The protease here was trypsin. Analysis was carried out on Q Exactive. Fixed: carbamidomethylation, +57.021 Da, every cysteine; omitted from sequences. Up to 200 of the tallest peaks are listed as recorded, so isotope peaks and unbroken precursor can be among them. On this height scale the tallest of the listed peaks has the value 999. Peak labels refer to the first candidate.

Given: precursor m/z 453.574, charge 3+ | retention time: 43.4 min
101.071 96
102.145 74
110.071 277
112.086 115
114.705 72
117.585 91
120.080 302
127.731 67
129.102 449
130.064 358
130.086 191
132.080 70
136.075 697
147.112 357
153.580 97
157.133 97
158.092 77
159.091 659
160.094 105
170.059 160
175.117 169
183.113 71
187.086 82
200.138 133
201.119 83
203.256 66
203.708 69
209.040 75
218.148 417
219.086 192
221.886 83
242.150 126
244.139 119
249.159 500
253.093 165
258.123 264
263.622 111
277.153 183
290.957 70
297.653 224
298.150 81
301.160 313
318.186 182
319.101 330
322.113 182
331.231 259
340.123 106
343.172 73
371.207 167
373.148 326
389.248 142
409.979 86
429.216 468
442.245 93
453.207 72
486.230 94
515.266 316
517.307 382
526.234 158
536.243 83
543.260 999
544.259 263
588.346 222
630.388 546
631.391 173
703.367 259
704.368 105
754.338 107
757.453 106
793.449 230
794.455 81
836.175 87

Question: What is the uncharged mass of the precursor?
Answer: 1357.700 Da; that is (m/z − 1.00728) times 3.

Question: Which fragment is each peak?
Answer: y1 +K (147.112), y2 +A (218.148), y3 +L (331.231), y4 +W (517.307), y5 +A (588.346), y6 +D (703.367), b2 +RS (244.139), b3 +G (301.160), b4 +Q (429.216), b5 +N (543.260), y1-H2O (129.102), y1-NH3 (130.086), y2-H2O (200.138), y2-NH3 (201.119), b5-NH3 (526.234), b5-NH3 2+ (263.622), b7-NH3 (754.338), a5 (515.266), int(AWL) (371.207), int(DAW) (373.148), int(AWLA) (442.245), int(LDAW) (486.230), Imm-Q (101.071), Imm-R-NH3 (112.086), Imm-W (159.091), Imm-W isotope (160.094), b5 isotope (544.259), y6 isotope (704.368)

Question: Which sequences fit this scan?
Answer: RSGQNLDAWLAK
How sure: 99%

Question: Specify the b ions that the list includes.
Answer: b2, b3, b4 and b5.

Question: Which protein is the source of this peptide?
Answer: BFN domain-containing protein (NITMOv2_1763, A0A0K2GB60), residues 140 to 151.

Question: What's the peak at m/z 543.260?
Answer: The peak at m/z 543.260 is assigned to b5, which represents the first 5 residues (RSGQN), charge 1+.

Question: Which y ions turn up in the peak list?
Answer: y1, y2, y3, y4, y5 and y6.